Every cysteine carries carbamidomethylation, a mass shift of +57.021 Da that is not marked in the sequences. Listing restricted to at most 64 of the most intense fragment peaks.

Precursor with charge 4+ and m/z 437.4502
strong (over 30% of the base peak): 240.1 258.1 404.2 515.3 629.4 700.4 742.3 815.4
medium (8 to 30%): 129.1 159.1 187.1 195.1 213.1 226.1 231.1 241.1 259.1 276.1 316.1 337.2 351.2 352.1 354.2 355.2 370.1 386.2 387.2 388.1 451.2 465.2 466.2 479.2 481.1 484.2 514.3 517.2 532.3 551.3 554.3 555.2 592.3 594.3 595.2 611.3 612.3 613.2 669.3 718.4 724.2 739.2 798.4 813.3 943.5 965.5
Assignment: TGEEEEEKDAPQKEK
ID confidence: 99%
Mass error: -13.6 ppm; Explained intensity: 43%; Protein match: Protein disulfide-isomerase (LOC115582785, A0A671XCS0); Position in protein: 49-63; Observed mass: 1745.772 Da
Fragment ions: 276.1 is y2+, 404.2 is y3+, 532.3 is y4+, 629.4 is y5+, 700.4 is y6+, 815.4 is y7+, 943.5 is y8+, 159.1 is b2+, 129.1 is y1-H2O+, 258.1 is y2-H2O+, 386.2 is y3-H2O+, 514.3 is y4-H2O+, 611.3 is y5-H2O+, 612.3 is y5-NH3+, 798.4 is y7-NH3+, 515.3 is b9-H2O++ or y4-NH3+

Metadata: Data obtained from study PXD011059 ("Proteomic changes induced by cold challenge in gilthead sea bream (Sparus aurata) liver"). Species: Sparus aurata. Recorded for this sample: material: liver (pool of three fish); time: t0 (start, 18 °C); medium: experimental feed formulation; setting: recirculating aquaculture system tanks; extract: urea/thiourea/CHAPS protein extract, filter-aided tryptic digest. The digestion used trypsin. Which instrument? Q-Tof Ultima. Low-resolution MS/MS; allow 0.5 m/z on fragment masses.